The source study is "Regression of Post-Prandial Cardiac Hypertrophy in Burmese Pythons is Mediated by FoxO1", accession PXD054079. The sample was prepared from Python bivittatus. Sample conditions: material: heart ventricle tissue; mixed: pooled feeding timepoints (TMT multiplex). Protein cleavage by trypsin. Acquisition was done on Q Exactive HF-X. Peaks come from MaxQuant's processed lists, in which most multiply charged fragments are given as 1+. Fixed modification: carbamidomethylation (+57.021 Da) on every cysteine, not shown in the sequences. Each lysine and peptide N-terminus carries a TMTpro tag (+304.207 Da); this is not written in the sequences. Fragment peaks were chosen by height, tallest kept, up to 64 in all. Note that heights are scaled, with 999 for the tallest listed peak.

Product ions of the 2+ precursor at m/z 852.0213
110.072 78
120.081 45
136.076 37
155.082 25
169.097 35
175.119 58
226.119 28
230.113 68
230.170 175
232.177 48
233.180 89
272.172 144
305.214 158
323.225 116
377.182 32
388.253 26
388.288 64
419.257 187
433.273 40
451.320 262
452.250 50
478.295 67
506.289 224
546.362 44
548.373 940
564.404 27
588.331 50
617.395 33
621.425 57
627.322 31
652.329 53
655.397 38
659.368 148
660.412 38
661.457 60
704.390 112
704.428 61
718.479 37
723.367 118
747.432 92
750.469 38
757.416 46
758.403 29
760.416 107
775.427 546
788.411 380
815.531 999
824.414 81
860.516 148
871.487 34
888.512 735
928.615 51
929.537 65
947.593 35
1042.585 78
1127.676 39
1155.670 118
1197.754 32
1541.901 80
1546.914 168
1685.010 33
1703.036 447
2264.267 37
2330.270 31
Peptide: NSPTAIPGLPK
Confidence: 99%
Modified residues: only the fixed ones
Molecular formula: C65[13C]14H133N15[15N]4O21
Matched intensity: 65%
Bonds covered: 9 of 10
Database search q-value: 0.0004
Neutral mass: 1702.028 Da
Residues the ladder does not order: P3-T4
Assigned peaks: 155.08: PG internal | 305.21: intact tag | 419.26: b1 | 451.32: y1 | 478.30: a2 | 506.29: b2 | 548.37: y2 | 661.46: y3 | 704.39: b4 | 718.48: y4 | 747.43: a5 | 757.42: b5-H2O | 758.40: b5-NH3 | 775.43: b5 | 815.53: y5 | 860.52: a6 | 871.49: b6-NH3 | 888.51: b6 | 928.62: y6 | 1042.59: b8 | 1127.68: a9 | 1155.67: b9 | 1197.75: y9 | 1703.04: p